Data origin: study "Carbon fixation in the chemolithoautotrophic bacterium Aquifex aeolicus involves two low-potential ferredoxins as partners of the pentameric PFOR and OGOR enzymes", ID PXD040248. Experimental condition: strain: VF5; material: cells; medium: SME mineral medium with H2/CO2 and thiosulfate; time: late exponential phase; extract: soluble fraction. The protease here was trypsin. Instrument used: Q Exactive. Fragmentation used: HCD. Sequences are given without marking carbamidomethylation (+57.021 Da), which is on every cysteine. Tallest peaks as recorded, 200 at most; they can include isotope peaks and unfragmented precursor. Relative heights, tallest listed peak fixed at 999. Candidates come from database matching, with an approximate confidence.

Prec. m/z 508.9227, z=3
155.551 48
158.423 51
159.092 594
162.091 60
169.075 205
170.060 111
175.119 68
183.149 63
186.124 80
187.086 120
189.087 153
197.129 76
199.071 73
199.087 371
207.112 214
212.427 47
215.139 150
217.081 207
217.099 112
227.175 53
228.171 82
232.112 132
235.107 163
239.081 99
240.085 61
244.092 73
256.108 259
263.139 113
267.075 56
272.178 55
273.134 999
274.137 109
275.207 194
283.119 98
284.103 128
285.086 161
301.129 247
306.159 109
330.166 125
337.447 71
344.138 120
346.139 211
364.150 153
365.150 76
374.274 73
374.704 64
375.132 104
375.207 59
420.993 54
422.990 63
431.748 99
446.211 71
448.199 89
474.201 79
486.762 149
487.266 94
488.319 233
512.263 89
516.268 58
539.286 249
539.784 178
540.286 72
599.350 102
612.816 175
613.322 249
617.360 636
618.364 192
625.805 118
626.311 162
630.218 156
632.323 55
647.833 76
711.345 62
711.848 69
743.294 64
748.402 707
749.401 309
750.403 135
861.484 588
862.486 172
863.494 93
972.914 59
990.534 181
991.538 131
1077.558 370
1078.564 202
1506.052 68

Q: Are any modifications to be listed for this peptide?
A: The answer is no.

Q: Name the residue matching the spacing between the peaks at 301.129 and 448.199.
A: The residue mass of phenylalanine (F) is 147.068, which matches the gap of 147.070.

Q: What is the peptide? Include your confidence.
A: NWFSELMENVKK, probability 0.99

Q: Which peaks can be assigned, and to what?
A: imm(W) 159.092, internal SE-CO 189.087, internal SE-H2O 199.071, internal FS-CO 207.112, internal SE 217.081, internal FS-H2O 217.099, internal VK 228.171, internal FS 235.107, internal EN 244.092, a2 273.134, a2 13C 274.137, y2 275.207, b2-H2O 283.119, b2-NH3 284.103, b2 301.129, internal SEL 330.166, internal FSE-H2O 346.139, internal FSE 364.150, internal FSE 13C 365.150, y3 374.274, y6^2 374.704, internal MEN 375.132, y6^2 13C 375.207, b3 448.199, internal MENV 474.201, y8-H2O^2 486.762, y8-H2O^2 13C 487.266, y4 488.319, y9^2 539.286, y9^2 13C 539.784, y9^2 13C2 540.286, y5-H2O 599.350, y10^2 612.816, y10^2 13C 613.322, y5 617.360, y5 13C 618.364, y6 748.402, y6 13C 749.401, y6 13C2 750.403, y7 861.484, y7 13C 862.486, y7 13C2 863.494, y8 990.534, y8 13C 991.538, y9 1077.558, y9 13C 1078.564